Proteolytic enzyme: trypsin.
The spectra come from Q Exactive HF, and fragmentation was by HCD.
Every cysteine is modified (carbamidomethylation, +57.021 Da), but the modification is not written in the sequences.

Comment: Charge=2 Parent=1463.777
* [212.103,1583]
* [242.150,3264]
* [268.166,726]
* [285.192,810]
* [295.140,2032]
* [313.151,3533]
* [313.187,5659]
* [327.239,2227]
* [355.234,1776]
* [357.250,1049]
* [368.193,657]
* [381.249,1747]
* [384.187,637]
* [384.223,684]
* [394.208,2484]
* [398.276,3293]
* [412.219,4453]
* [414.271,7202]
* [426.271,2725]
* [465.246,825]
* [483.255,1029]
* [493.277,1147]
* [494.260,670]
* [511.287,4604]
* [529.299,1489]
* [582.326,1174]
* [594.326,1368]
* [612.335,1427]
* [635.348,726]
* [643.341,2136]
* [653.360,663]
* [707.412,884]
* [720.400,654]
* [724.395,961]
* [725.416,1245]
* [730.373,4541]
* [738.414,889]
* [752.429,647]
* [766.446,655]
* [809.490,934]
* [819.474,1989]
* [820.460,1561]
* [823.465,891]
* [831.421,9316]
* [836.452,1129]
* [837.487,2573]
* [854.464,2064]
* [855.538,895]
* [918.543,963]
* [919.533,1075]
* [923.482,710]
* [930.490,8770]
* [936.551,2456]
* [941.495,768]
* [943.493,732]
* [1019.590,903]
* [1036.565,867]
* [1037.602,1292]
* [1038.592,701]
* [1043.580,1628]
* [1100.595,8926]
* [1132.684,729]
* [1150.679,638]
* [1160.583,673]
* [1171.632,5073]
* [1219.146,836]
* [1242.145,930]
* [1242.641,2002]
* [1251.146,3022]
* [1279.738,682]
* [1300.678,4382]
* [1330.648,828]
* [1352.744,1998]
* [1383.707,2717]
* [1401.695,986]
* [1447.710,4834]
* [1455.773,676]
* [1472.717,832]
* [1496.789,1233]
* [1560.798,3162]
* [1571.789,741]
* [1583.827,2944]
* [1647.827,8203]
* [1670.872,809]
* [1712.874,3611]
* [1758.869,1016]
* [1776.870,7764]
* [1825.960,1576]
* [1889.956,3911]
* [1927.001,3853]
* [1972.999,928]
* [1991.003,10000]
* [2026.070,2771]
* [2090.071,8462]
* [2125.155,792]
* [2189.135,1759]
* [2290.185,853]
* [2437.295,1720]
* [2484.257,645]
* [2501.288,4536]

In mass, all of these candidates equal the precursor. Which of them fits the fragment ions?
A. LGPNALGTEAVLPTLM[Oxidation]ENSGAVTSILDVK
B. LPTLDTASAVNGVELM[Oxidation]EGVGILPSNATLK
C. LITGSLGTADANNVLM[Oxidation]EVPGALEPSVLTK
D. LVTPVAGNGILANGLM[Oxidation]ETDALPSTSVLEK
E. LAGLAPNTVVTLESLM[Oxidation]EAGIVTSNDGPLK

E, that is, LAGLAPNTVVTLESLM[Oxidation]EAGIVTSNDGPLK. b and y ions matched: 2 for A, 0 for B, 1 for C, 1 for D and 31 for E.

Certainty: 0.99
Fragment annotation: 212.103 -> internal-PN; 242.150 -> b_3+; 268.166 -> internal-GPL; 295.140 -> internal-PNT-H2O; 313.151 -> internal-PNT; 313.187 -> internal-AGLA; 327.239 -> a_4+; 355.234 -> b_4+; 357.250 -> y_3+; 384.187 -> internal-APNT; 398.276 -> a_5+; 412.219 -> internal-PNTV; 414.271 -> y_4+; 426.271 -> b_5+; 511.287 -> y_5-H2O+; 529.299 -> y_5+; 612.335 -> internal-PNTVVT; 643.341 -> y_6+; 720.400 -> b_8-H2O+; 730.373 -> y_7+; 738.414 -> b_8+; 809.490 -> a_9+; 819.474 -> b_9-H2O+; 820.460 -> b_9-NH3+; 831.421 -> y_8+; 837.487 -> b_9+; 918.543 -> b_10-H2O+; 919.533 -> b_10-NH3+; 930.490 -> y_9+; 936.551 -> b_10+; 1019.590 -> b_11-H2O+; 1037.602 -> b_11+; 1043.580 -> y_10+; 1100.595 -> y_11+; 1132.684 -> b_12-H2O+; 1150.679 -> b_12+; 1171.632 -> y_12+; 1219.146 -> y_24-CH4SO++; 1242.145 -> y_24-H2O++; 1242.641 -> y_24-NH3++; 1251.146 -> y_24++; 1279.738 -> b_13+; 1300.678 -> y_13+; 1383.707 -> y_14-CH4SO+; 1447.710 -> y_14+; 1496.789 -> y_15-CH4SO+; 1560.798 -> y_15+; 1583.827 -> y_16-CH4SO+; 1647.827 -> y_16+; 1712.874 -> y_17-CH4SO+; 1758.869 -> y_17-H2O+; 1776.870 -> y_17+; 1825.960 -> y_18-CH4SO+; 1889.956 -> y_18+; 1927.001 -> y_19-CH4SO+; 1972.999 -> y_19-H2O+; 1991.003 -> y_19+; 2026.070 -> y_20-CH4SO+; 2090.071 -> y_20+; 2189.135 -> y_21+; 2290.185 -> y_22+; 2437.295 -> y_24-CH4SO+; 2484.257 -> y_24-NH3+; 2501.288 -> y_24+